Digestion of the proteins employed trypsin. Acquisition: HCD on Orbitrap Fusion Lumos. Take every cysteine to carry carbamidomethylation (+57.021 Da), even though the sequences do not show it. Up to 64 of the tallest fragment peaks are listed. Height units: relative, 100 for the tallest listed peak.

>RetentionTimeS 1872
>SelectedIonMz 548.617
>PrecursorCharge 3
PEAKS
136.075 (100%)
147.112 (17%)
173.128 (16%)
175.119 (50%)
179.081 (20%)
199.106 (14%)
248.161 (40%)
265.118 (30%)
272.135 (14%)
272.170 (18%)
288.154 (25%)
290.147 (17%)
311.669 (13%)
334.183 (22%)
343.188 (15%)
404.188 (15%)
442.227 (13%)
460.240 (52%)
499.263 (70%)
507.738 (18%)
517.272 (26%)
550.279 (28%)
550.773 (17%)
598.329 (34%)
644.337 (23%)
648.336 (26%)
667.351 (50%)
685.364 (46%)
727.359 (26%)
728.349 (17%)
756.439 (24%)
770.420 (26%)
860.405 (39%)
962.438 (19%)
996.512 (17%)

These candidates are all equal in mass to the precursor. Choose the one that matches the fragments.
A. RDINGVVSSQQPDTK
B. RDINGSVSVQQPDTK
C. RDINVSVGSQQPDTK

Which one? C, RDINVSVGSQQPDTK. Counting the matched b and y ions gives 5 for A, 5 for B and 9 for C.

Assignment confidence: 0.99
Fragment assignments:
* 147.112 = y1
* 248.161 = y2
* 272.135 = b2
* 334.183 = b6-H2O++
* 343.188 = b6++
* 442.227 = y4-H2O
* 460.240 = y4
* 499.263 = b4
* 598.329 = b5
* 667.351 = b6-H2O
* 685.364 = b6
* 860.405 = y8